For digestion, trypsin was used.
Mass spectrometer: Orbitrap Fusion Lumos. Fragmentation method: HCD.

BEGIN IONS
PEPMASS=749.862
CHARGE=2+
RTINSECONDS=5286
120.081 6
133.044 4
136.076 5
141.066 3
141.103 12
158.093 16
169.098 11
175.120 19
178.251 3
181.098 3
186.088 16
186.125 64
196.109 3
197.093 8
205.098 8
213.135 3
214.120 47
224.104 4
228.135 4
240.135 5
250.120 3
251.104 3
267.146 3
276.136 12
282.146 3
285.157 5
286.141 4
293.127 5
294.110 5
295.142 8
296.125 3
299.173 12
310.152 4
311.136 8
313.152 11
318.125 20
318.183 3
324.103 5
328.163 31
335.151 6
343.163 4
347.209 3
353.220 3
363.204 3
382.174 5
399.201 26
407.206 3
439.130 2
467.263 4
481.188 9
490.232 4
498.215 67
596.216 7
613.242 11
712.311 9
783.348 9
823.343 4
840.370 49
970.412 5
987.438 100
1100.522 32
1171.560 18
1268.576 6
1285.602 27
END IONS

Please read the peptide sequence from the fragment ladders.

Taking the precursor at m/z 749.862 with its charge of 2+, we get a neutral mass of 1497.709 Da.

y series read C-terminus first; origin at water plus a proton (19.018):
y1 175.120: +156.102 = R
y2 335.151: +160.031 = C(+57.02)
y3 498.215: +163.064 = Y
y4 613.242: +115.027 = D
y5 712.311: +99.069 = V
y6 783.348: +71.037 = A
y7 840.370: +57.022 = G
y8 987.438: +147.068 = F
y9 1100.522: +113.084 = L/I
y10 1171.560: +71.038 = A
y11 1285.602: +114.042 = N
From: last y ion; to: whole peptide (MH+); difference: 213.11 = a gap that could be G + R, or N + V

With a proton (1.007) as the starting point, the b ladder from the N-terminus reads:
b2 214.120: +213.113 = a gap that could be G + R, or N + V
b3 328.163: +114.043 = N
b4 399.201: +71.038 = A

From these steps alone: <gap 213.113>NALFGAVDYC[+57.0215]R. Read L as L or I.

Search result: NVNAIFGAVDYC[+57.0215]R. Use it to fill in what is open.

213.113 = NV (calculated 213.111)
Peptide mass: 1497.703 Da (calculated).

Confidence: near certain
Fragment matches: 175.120: y1, 335.151: y2, 498.215: y3, 613.242: y4, 712.311: y5, 783.348: y6, 840.370: y7, 987.438: y8, 1100.522: y9, 1171.560: y10, 1285.602: y11, 214.120: b2, 328.163: b3, 399.201: b4, 158.093: y1-NH3, 318.125: y2-NH3, 481.188: y3-NH3, 596.216: y4-NH3, 823.343: y7-NH3, 970.412: y8-NH3, 1268.576: y11-NH3, 196.109: b2-H2O, 197.093: b2-NH3, 310.152: b3-H2O, 311.136: b3-NH3, 382.174: b4-NH3, 186.125: a2, 186.088: int(NA), 205.098: int(FG), 228.135: int(GAV), 276.136: int(FGA), 285.157: int(VNA), 286.141: int(AVD), 299.173: int(NAI), 318.183: int(IFG), 324.103: int(YC[+57.0215]), 343.163: int(GAVD), 439.130: int(DYC[+57.0215]), 120.081: immonium F, 133.044: immonium C(cam), 136.076: immonium Y